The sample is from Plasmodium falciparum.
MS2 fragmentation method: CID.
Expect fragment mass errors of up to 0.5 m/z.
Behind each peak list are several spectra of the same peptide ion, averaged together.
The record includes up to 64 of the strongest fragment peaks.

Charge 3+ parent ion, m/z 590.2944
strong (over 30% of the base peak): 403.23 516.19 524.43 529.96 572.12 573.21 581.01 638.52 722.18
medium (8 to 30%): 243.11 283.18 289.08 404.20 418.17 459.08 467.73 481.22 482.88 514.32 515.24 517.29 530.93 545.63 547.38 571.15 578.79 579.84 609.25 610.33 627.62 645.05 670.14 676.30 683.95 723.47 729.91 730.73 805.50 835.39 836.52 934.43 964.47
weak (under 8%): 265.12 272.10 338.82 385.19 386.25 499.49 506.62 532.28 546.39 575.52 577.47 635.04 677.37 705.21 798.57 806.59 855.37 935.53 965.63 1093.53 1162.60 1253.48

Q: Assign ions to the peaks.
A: y2 = 289.08, y3 = 403.23, y4 = 516.19, y5 = 676.30, y5(2+) = 338.82, y7 = 934.43, y7(2+) = 467.73, y8(2+) = 524.43, y9(2+) = 581.01, y10(2+) = 645.05, y12(2+) = 729.91, b4 = 481.22, b5 = 609.25, b7 = 835.39, b7(2+) = 418.17, b8 = 964.47, b8(2+) = 482.88, b9 = 1093.53, b9(2+) = 547.38, b10 = 1253.48, b10(2+) = 627.62, b11(2+) = 683.95, y2-NH3 = 272.10, y3-H2O = 385.19, y8-H2O(2+) = 515.24, a2 = 283.18, y3 isotope = 404.20, y4 isotope = 517.29, b5 isotope = 610.33, y5 isotope = 677.37, b7 isotope = 836.52, y7 isotope = 935.53, b8 isotope = 965.63

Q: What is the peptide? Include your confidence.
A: FYGLQILEEC(+57.02)INNR
Conf.: confident

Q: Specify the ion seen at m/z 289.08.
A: The peak at m/z 289.08 belongs to y2, i.e. the last 2 residues (NR), charge 1+.

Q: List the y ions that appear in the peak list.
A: y2, y3, y4, y5, y7, y8, y9, y10 and y12.

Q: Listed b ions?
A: b4, b5, b7, b8, b9, b10 and b11.